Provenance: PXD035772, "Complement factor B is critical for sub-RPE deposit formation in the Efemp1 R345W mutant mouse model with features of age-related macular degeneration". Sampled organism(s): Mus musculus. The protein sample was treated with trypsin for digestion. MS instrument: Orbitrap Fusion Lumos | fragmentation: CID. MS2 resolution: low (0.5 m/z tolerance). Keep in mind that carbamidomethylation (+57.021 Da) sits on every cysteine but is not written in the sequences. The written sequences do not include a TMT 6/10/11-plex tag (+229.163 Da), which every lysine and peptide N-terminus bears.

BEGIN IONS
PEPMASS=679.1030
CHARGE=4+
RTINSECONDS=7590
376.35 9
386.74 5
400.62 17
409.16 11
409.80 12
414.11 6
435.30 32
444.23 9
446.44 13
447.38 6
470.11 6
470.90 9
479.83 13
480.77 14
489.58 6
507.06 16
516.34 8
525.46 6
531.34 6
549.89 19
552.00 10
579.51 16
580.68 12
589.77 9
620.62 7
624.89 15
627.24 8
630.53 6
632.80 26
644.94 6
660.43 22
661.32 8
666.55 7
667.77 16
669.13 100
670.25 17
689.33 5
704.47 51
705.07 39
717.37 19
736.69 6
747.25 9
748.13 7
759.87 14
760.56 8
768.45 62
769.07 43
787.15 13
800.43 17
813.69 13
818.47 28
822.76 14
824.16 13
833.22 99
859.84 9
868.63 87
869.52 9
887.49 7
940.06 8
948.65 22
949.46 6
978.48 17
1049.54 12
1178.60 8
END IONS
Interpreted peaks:
444.23 b2
446.44 y11(3+)
470.11 y12(3+)
531.34 b3
552.00 y9(2+)
579.51 y15(3+)
620.62 y10(2+)
660.43 b4
661.32 b4 M+1
666.55 y17(3+)
669.13 y11(2+)
704.47 y12(2+)
717.37 b5
768.45 y13(2+)
800.43 b6-H2O
818.47 b6
833.22 y14(2+)
868.63 y15(2+)
948.65 y16(2+)
978.48 b7
1049.54 b8
1178.60 b9
Peptide call: VDSEGTCAEQAPHFLLRPTSIR
Probability: 99%
Modified residues: only the fixed ones | Calculated mass: 2712.3856 Da | Error: -1.0 ppm | Intensity explained: 54% | Cleavages seen: 12 of 21 | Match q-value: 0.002 | Protein match: Obscurin (Obscn, A2AAJ9) | Location: 98-119 | Measured neutral mass: 2712.383 Da | Residues whose order the peaks leave open: V1-D2, F14-R22